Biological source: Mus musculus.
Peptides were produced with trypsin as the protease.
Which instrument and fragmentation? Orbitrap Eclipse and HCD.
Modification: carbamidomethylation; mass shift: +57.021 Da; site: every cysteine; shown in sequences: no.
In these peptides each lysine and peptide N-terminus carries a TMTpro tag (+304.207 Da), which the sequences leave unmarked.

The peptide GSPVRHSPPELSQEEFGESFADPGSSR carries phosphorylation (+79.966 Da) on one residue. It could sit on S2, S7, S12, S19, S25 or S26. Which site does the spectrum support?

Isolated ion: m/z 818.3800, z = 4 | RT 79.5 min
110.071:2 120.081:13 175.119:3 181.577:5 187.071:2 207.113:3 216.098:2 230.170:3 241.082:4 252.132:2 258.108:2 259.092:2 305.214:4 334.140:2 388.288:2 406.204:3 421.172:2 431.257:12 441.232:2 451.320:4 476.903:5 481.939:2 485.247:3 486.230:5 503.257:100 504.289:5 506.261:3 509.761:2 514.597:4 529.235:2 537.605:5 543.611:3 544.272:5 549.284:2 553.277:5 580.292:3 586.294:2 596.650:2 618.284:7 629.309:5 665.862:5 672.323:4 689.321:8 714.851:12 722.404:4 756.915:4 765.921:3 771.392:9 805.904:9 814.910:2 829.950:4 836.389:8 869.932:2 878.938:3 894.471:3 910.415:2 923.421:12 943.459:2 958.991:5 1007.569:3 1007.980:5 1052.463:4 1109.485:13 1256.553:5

The modification must be on S2, not on S7, to fit b5 2+ at 441.232, b6 2+ at 509.761 and b2 at 529.235. What is seen for b10 3+ at 476.903, b10 2+ at 714.851 and b11 2+ at 771.392 fits S2 and does not fit S12. b10 2+ at 714.851, b11 2+ at 771.392 and y11 at 1109.485 can be explained by S2 but not by S19. GS[Phospho]PVRHSPPELSQEEFGESFADPGSSR, with S2 as the site.

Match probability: 0.99
Fragment assignments: 110.071: imm H | 120.081: imm F | 175.119: y1 | 187.071: internal GE | 216.098: internal SQ | 241.082: internal EE-H2O | 252.132: y5 2+ | 258.108: internal QE | 259.092: internal EE | 305.214: tag ion | 334.140: internal EFG | 406.204: y4 | 421.172: internal FGES | 431.257: b2-H3PO4 | 441.232: b5 2+ | 476.903: b10 3+ | 485.247: y5-H2O | 486.230: y5-NH3 | 503.257: y5 | 504.289: b7-H3PO4 2+ | 509.761: b6 2+ | 514.597: b11 3+ | 529.235: b2 | 543.611: b12 3+ | 544.272: b7-H2O 2+ | 553.277: b7 2+ | 586.294: b13 3+ | 618.284: y6 | 629.309: b14 3+ | 665.862: b10-H3PO4 2+ | 672.323: b15 3+ | 689.321: y7 | 714.851: b10 2+ | 722.404: b11-H3PO4 2+ | 765.921: b12-H3PO4 2+ | 771.392: b11 2+ | 805.904: b12-H2O 2+ | 814.910: b12 2+ | 829.950: b13-H3PO4 2+ | 836.389: y8 | 869.932: b13-H2O 2+ | 878.938: b13 2+ | 894.471: b14-H3PO4 2+ | 923.421: y9 | 943.459: b14 2+ | 958.991: b15-H3PO4 2+ | 1007.569: b7-H3PO4 | 1007.980: b15 2+ | 1052.463: y10 | 1109.485: y11 | 1256.553: y12